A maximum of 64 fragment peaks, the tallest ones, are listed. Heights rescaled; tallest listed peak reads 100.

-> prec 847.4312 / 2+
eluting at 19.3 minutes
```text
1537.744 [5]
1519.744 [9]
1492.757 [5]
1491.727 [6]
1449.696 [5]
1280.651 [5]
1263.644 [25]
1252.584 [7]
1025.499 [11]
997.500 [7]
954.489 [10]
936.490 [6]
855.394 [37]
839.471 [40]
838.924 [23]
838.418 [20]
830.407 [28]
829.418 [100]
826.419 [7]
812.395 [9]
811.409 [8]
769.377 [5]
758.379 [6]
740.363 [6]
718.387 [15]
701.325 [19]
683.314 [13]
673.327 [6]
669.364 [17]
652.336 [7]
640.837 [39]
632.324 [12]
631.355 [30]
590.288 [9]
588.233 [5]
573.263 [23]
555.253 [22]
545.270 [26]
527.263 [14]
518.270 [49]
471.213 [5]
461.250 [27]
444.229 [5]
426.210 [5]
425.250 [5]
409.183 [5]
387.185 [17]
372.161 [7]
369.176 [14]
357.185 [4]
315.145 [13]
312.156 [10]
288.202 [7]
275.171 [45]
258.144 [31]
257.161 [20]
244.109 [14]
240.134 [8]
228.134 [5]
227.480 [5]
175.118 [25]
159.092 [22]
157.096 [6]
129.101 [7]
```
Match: GVAGEP[Oxidation]GRDGLP[Oxidation]GGPGLR
Confidence in the match: medium
Assignments: 129.10 = a2, 157.10 = b2, 175.12 = y1, 228.13 = b3, 288.20 = y2, 425.25 = y4-NH3, 632.32 = y13-NH3(2+), 640.84 = y13(2+), 652.34 = y7-NH3, 669.36 = y7, 740.36 = b8, 769.38 = y16(2+), 838.42 = parent-H2O(2+), 838.92 = parent-NH3(2+), 839.47 = y9, 855.39 = b9, 936.49 = y10-H2O, 954.49 = y10, 997.50 = a11, 1025.50 = b11, 1252.58 = b14, 1263.64 = y13-NH3, 1280.65 = y13, 1449.70 = y15-NH3, 1519.74 = b17, 1537.74 = y16

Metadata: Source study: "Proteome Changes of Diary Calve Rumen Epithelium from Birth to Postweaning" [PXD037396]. Source organism: Bos taurus. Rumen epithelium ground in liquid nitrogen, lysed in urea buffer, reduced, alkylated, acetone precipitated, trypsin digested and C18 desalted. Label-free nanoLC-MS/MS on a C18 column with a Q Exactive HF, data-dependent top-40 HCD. Sample conditions: strain: Holstein; material: rumen epithelium. Protein cleavage by trypsin. Precursors were fragmented using HCD; instrument: Q Exactive HF.